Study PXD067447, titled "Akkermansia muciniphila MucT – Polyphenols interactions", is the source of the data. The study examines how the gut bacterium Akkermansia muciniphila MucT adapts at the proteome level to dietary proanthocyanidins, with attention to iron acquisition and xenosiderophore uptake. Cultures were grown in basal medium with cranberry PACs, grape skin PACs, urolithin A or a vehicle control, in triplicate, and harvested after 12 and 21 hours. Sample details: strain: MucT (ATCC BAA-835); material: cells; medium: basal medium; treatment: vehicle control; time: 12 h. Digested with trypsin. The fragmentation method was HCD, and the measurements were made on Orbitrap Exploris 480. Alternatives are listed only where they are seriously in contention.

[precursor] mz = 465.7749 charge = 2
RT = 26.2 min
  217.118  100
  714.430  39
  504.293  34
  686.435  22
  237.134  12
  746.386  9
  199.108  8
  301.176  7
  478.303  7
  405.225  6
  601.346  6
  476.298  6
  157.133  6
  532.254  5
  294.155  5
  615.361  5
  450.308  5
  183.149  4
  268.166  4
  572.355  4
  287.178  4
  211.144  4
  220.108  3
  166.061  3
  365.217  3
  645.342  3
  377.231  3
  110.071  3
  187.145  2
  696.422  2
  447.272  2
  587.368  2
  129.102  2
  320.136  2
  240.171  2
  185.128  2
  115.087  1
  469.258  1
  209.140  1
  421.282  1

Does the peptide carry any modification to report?
No, nothing to report.

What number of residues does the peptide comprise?
9 amino acid residues.

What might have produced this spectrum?
VHGPIPLPT
Est. probability: 98%
Other contenders: none in contention

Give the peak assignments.
* 217.118 = y2
* 714.430 = b7
* 504.293 = b5
* 686.435 = a7
* 237.134 = b2
* 199.108 = y2-H2O
* 301.176 = b6^2
* 405.225 = int HGPI
* 601.346 = b6
* 476.298 = a5
* 294.155 = b3
* 183.149 = int PI-CO
* 268.166 = int GPI
* 211.144 = int PI
* 365.217 = int GPIP
* 110.071 = immonium H
* 696.422 = b7-H2O
* 209.140 = a2
* 421.282 = int PIPL

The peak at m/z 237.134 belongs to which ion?
The peak at m/z 237.134 is the ion b2, which here means the first 2 residues (VH), charge 1+.

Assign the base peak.
The signal at m/z 217.118 corresponds to y2, namely the last 2 residues (PT), charge 1+.

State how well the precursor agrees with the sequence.
The deviation from the calculated m/z of 465.7740 is +1.9 ppm.

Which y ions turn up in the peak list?
y2.